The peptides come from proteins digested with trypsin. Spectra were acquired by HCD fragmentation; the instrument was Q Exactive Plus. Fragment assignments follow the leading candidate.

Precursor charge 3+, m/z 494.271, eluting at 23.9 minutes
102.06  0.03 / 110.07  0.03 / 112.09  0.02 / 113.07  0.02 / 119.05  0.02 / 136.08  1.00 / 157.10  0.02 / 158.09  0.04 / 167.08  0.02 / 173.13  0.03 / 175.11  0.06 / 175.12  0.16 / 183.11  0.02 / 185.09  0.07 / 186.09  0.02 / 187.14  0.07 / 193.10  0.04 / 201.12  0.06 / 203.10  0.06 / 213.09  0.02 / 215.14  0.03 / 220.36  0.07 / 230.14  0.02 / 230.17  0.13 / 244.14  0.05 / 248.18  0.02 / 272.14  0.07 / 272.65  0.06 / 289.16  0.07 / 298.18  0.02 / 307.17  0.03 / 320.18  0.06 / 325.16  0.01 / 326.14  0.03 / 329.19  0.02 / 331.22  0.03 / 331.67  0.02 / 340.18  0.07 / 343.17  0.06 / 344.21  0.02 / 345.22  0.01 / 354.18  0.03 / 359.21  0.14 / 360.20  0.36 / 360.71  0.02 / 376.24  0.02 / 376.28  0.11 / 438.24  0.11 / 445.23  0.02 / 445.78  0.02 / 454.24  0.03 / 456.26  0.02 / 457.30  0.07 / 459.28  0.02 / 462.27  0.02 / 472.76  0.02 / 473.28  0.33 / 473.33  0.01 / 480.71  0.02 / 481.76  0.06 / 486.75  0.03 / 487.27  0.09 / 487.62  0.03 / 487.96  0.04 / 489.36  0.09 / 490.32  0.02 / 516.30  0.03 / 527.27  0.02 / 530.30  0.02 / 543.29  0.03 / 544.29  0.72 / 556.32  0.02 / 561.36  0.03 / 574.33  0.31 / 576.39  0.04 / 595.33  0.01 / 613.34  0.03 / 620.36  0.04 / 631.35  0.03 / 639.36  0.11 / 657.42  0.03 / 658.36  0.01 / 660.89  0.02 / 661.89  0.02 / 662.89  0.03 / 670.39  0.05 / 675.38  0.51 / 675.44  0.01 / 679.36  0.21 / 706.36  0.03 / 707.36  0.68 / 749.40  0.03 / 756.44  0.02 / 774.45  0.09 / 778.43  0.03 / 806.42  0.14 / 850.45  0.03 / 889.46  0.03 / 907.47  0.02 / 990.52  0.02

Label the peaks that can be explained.
y1 +R 175.12, y2 +N 289.16, y3 +A 360.20, y4 +L 473.28, y5 +T 574.33, y6 +T 675.38, y7 +V 774.45, b1 +[TMT6plex]-E 359.21, b2 +Q 487.27, b3 +G 544.29, b4 +Y 707.36, b5 +V 806.42, b6 +T 907.47, y1-NH3 158.09, y2-NH3 272.14, y3-NH3 343.17, y4-NH3 456.26, y5-H2O 556.32, y6-NH3 658.36, y6-H2O++ 329.19, y7-H2O 756.44, b3-NH3 527.27, b6-H2O 889.46, b7-H2O 990.52, a1 331.22, a2 459.28, a3 516.30, a4 679.36, a5 778.43, int(VT-CO) 173.13, int(TT-CO) 175.11, int(VT-H2O) 183.11, int(TT-H2O) 185.09, int(QG) 186.09, int(TL-CO) 187.14, int(VT) 201.12, int(TT) 203.10, int(TL) 215.14, E immonium 102.06, R-NH3 immonium 112.09, Y immonium 136.08, tag ion 230.17

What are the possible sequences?
* [TMT6plex]-EQGYVTTLANR | 0.99